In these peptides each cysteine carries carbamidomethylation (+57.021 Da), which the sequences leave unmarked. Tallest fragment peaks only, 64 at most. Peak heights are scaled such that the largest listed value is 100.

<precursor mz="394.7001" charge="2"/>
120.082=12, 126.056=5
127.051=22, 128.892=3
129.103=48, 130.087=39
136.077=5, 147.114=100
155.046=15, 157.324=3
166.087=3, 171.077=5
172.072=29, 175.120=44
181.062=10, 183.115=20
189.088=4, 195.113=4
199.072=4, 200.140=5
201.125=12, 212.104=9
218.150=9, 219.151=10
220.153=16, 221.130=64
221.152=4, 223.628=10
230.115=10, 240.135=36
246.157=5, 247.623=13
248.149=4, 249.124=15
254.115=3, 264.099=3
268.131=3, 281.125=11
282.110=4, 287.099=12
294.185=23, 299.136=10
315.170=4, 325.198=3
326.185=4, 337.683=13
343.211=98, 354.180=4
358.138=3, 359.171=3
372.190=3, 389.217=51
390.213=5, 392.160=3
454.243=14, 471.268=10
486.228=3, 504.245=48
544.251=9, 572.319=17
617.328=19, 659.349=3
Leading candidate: GNIDGNAK 98%
Chemical formula: C31H53N11O13
Calculated monoisotopic mass: 787.3824 Da
Precursor neutral mass: 787.386 Da
Residues whose order the peaks leave open: G1-N2, G5-N6
Annotation: 129.103 [y1-H2O], 130.087 [y1-NH3], 147.114 [y1], 155.046 [b2-NH3], 172.072 [b2], 195.113 [y4++], 200.140 [y2-H2O], 201.125 [y2-NH3], 218.150 [y2], 268.131 [b3-NH3], 287.099 [int. DGN], 315.170 [y3-NH3], 358.138 [int. DGNA], 372.190 [y4-NH3], 389.217 [y4], 486.228 [y5-H2O], 504.245 [y5], 617.328 [y6]

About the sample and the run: Organism: Arabidopsis thaliana. Conditions of this sample: strain: Col-0; genotype: wild type; material: seedlings (cotyledons); treatment: lincomycin; time: 6 days after sowing; extract: soluble protein fraction. Digestion enzyme: trypsin. Acquisition was done on Q Exactive.